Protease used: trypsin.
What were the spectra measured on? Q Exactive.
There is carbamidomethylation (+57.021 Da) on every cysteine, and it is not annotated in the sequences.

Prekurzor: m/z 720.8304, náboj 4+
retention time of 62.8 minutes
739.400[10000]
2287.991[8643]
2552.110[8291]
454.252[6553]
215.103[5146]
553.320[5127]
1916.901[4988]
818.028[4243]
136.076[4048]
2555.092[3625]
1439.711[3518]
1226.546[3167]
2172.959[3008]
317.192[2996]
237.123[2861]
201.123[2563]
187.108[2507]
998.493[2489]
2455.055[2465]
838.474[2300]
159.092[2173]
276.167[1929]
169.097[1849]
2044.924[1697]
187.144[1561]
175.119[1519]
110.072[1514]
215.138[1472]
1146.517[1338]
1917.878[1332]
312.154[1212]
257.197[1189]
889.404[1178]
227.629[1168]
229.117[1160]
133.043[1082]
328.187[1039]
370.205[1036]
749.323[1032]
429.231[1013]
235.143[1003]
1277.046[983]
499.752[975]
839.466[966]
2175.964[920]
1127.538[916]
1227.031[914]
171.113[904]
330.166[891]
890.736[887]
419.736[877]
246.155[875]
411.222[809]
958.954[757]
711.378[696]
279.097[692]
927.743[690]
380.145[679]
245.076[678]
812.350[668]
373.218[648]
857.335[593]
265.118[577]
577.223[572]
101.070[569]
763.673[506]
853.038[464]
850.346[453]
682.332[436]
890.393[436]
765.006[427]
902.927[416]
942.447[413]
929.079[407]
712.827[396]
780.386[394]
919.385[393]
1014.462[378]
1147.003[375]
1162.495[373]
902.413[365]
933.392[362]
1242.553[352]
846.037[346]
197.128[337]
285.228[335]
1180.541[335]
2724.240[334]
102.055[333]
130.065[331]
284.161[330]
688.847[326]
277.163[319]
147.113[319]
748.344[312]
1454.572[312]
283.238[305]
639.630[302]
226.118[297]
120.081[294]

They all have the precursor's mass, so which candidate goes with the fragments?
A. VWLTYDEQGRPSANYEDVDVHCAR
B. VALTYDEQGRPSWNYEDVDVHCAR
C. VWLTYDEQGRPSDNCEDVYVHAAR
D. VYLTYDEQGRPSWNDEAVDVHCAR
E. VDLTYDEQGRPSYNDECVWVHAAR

E, namely VDLTYDEQGRPSYNDECVWVHAAR. In terms of matched b and y ions, the counts are 3 for A, 4 for B, 8 for C, 3 for D and 28 for E.

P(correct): 99%
Fragment matches: 175.119: y(1); 246.155: y(2); 317.192: y(3); 454.252: y(4); 227.629: y(4)^2+; 553.320: y(5); 277.163: y(5)^2+; 739.400: y(6); 370.205: y(6)^2+; 838.474: y(7); 419.736: y(7)^2+; 998.493: y(8); 499.752: y(8)^2+; 1127.538: y(9); 1242.553: y(10); 1916.901: y(16); 958.954: y(16)^2+; 639.630: y(16)^3+; 2044.924: y(17); 763.673: y(19)^3+; 1226.546: y(20)^2+; 818.028: y(20)^3+; 1277.046: y(21)^2+; 889.404: y(22)^3+; 927.743: y(23)^3+; 215.103: b(2); 328.187: b(3); 429.231: b(4); 1014.462: y(17)-NH3^2+; 411.222: b(4)-H2O; 933.392: b(16)-NH3^2+; 187.108: a(2); 187.144: internal-LT-CO; 197.128: internal-LT-H2O; 201.123: internal-DL-CO; 215.138: internal-LT; 229.117: internal-DL; 237.123: internal-TY-CO; 245.076: internal-DE; 265.118: internal-TY; 279.097: internal-YD; 312.154: internal-DLT-H2O; 330.166: internal-DLT; 380.145: internal-TYD; 577.223: internal-PSYND; 101.070: immonium Q; 102.055: immonium E; 110.072: immonium H; 133.043: immonium C(cam); 136.076: immonium Y; 159.092: immonium W